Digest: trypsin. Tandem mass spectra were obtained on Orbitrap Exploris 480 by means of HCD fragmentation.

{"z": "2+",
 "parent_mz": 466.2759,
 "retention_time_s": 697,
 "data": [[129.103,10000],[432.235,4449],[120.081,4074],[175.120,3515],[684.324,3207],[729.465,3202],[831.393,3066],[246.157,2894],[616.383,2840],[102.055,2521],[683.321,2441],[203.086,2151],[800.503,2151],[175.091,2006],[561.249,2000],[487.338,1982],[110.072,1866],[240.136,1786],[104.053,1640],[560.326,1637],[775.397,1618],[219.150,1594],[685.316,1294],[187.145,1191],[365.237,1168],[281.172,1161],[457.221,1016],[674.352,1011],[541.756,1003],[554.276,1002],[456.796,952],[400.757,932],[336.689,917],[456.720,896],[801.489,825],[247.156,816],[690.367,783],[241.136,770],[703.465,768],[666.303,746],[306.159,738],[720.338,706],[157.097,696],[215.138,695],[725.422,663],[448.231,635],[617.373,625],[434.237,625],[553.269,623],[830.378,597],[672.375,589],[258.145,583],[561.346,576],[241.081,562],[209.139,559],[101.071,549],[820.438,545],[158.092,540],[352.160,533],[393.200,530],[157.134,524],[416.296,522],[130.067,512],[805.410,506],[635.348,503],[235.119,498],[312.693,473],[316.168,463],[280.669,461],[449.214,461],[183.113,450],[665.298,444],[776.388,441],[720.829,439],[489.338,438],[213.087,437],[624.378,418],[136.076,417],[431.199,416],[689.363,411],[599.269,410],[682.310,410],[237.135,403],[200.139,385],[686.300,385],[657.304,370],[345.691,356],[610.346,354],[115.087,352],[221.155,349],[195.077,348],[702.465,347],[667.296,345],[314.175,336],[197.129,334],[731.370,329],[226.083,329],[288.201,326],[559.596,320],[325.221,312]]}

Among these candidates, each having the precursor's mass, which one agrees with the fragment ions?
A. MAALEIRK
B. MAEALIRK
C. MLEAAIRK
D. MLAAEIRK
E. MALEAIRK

Answer: E, MALEAIRK.

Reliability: 0.98
Interpreted peaks: 416.296 y3 | 487.338 y4 | 616.383 y5 | 729.465 y6 | 365.237 y6++ | 800.503 y7 | 400.757 y7++ | 203.086 b2 | 316.168 b3 | 129.103 y1-H2O | 175.091 a2 | 102.055 imm E | 104.053 imm M